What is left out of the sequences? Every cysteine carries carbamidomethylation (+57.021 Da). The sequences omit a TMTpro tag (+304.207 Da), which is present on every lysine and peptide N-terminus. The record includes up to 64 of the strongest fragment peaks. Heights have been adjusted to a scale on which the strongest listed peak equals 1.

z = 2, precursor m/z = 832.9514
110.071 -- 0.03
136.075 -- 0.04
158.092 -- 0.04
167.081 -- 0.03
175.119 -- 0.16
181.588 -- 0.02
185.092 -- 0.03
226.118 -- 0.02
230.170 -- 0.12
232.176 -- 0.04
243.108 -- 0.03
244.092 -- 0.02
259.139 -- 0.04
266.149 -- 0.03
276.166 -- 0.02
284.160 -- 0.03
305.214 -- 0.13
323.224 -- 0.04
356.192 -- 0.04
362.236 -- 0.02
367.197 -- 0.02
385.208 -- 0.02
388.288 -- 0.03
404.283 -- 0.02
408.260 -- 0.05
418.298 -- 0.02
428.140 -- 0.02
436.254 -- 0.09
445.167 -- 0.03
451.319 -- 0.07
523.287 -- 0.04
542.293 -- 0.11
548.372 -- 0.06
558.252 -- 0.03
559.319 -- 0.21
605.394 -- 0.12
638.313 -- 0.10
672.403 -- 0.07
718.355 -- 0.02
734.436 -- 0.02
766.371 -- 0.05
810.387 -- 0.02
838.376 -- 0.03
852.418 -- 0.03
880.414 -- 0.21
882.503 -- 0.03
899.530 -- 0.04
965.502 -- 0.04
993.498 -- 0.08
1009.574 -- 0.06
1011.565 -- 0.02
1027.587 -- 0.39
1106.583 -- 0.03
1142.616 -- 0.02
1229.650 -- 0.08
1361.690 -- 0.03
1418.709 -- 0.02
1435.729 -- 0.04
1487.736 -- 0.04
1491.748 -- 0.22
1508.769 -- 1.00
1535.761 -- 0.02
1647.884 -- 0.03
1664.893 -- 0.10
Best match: MSDQNIIPSVTR
Estimated probability: 0.99
PTMs: only the fixed ones | Explained intensity: 53% | Cleavages seen: 9 of 11 | Order taken from the database: P8-V10
Matched peaks: 158.092 [y1-NH3] | 167.081 [internal-PS-H2O] | 175.119 [y1] | 185.092 [internal-PS] | 243.108 [internal-QN] | 244.092 [internal-DQ] | 259.139 [y2-NH3] | 266.149 [internal-PSV-H2O] | 276.166 [y2] | 284.160 [internal-PSV] | 305.214 [intact tag] | 356.192 [internal-QNI] | 385.208 [internal-PSVT] | 408.260 [a1] | 436.254 [b1] | 445.167 [internal-SDQN] | 523.287 [b2] | 542.293 [y5-NH3] | 559.319 [y5] | 638.313 [b3] | 672.403 [y6] | 766.371 [b4] | 852.418 [a5] | 880.414 [b5] | 882.503 [y8-NH3] | 899.530 [y8] | 965.502 [a6] | 993.498 [b6] | 1009.574 [y9-H2O] | 1027.587 [y9] | 1106.583 [b7] | 1142.616 [y10] | 1229.650 [y11] | 1664.893 [parent]

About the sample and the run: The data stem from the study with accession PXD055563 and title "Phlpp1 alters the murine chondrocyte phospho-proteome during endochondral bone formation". Sample source (organism): Mus musculus. The sample: material: chondrocytes; extract: total protein (unenriched); fraction: 04. Proteins were proteolysed with trypsin. Mass spectrometer: Orbitrap Fusion Lumos.